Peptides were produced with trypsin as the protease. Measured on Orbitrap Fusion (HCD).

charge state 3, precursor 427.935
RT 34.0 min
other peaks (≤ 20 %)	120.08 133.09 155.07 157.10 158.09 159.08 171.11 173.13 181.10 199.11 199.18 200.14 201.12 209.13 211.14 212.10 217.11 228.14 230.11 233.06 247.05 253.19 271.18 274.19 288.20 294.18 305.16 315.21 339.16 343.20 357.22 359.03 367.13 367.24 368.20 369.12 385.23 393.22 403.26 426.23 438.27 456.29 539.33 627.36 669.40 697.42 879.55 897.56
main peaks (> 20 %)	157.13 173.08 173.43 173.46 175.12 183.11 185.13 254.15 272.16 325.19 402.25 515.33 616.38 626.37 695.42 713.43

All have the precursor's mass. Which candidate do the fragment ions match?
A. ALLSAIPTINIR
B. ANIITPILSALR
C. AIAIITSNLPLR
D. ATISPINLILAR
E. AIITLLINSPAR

Answer: A
Matched b and y ions: 10 for A, 2 for B, 4 for C, 1 for D and 2 for E.

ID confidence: secure
Explained peaks: y1 175.12 | y2 288.20 | y3 402.25 | y4 515.33 | y5 616.38 | y6 713.43 | y6(2+) 357.22 | y8 897.56 | b2 185.13 | b5 456.29 | y1-NH3 158.09 | y2-NH3 271.18 | y6-H2O 695.42 | y8-H2O 879.55 | b4-H2O 367.24 | b5-H2O 438.27 | a2 157.13 | internal SA 159.08 | internal PT-CO 171.11 | internal LS-CO 173.13 | internal PT-H2O 181.10 | internal LS-H2O 183.11 | internal PT 199.11 | internal IN-CO 200.14 | internal LS 201.12 | internal IP 211.14 | internal IN 228.14 | internal LSA-H2O 254.15 | internal LSA 272.16 | internal PTIN 426.23